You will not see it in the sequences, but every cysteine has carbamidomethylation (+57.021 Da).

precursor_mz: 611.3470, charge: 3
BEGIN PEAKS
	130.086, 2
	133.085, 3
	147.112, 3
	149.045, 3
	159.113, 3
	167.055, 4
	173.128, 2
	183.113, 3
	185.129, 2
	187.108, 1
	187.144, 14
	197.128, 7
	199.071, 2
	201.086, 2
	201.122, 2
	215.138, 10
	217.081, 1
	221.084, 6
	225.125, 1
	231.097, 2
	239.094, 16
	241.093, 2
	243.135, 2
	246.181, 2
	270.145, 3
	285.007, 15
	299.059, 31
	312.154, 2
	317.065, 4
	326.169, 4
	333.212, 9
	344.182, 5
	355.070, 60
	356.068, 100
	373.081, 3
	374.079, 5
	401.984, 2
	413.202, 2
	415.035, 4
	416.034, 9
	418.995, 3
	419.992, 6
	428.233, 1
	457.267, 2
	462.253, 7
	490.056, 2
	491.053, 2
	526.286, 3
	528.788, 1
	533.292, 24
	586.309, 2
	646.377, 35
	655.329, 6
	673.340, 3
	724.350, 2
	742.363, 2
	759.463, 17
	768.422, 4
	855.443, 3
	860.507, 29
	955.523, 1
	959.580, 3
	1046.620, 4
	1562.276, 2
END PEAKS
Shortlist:
1. LTEIESLSVTLLAESVK - almost certain
Modifications: none
Theoretical neutral mass: 1831.0190 Da
Error: +0.1 ppm
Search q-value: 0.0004
Protein match: Lipid/polyisoprenoid-binding YceI-like domain-containing protein (Fjoh_1780, A5FJ04)
Residues: 70-86
Taxon: Flavobacterium johnsoniae
Residues whose order the peaks leave open: L1-T2
Assigned peaks:
BEGIN PEAKS
	130.086, 2 (y1-NH3)
	133.085, 3 (none)
	147.112, 3 (y1)
	149.045, 3 (none)
	159.113, 3 (none)
	167.055, 4 (none)
	173.128, 2 (none)
	183.113, 3 (none)
	185.129, 2 (none)
	187.108, 1 (none)
	187.144, 14 (a2)
	197.128, 7 (b2-H2O)
	199.071, 2 (none)
	201.086, 2 (none)
	201.122, 2 (none)
	215.138, 10 (b2)
	217.081, 1 (none)
	221.084, 6 (none)
	225.125, 1 (none)
	231.097, 2 (none)
	239.094, 16 (none)
	241.093, 2 (none)
	243.135, 2 (none)
	246.181, 2 (y2)
	270.145, 3 (none)
	285.007, 15 (none)
	299.059, 31 (none)
	312.154, 2 (none)
	317.065, 4 (none)
	326.169, 4 (b3-H2O)
	333.212, 9 (y3)
	344.182, 5 (b3)
	355.070, 60 (none)
	356.068, 100 (none)
	373.081, 3 (none)
	374.079, 5 (none)
	401.984, 2 (none)
	413.202, 2 (none)
	415.035, 4 (none)
	416.034, 9 (none)
	418.995, 3 (none)
	419.992, 6 (none)
	428.233, 1 (none)
	457.267, 2 (b4)
	462.253, 7 (y4)
	490.056, 2 (none)
	491.053, 2 (none)
	526.286, 3 (none)
	528.788, 1 (none)
	533.292, 24 (y5)
	586.309, 2 (b5)
	646.377, 35 (y6)
	655.329, 6 (b6-H2O)
	673.340, 3 (b6)
	724.350, 2 (none)
	742.363, 2 (none)
	759.463, 17 (y7)
	768.422, 4 (b7-H2O)
	855.443, 3 (b8-H2O)
	860.507, 29 (y8)
	955.523, 1 (none)
	959.580, 3 (y9)
	1046.620, 4 (y10)
	1562.276, 2 (none)
END PEAKS

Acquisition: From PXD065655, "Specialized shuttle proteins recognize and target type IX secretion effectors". Sample origin: Flavobacterium johnsoniae. Conditions of this sample: strain: CJ1827 (streptomycin-resistant derivative of ATCC 17061); material: cell lysate; medium: Casitone Yeast Extract (CYE); extract: anti-GFP co-immunoprecipitation after DSSO cross-linking. Proteins were proteolysed with trypsin. Measurements were performed with Q Exactive Plus as the instrument. Where isotope peaks gave a fragment's charge, it was converted to its singly charged m/z.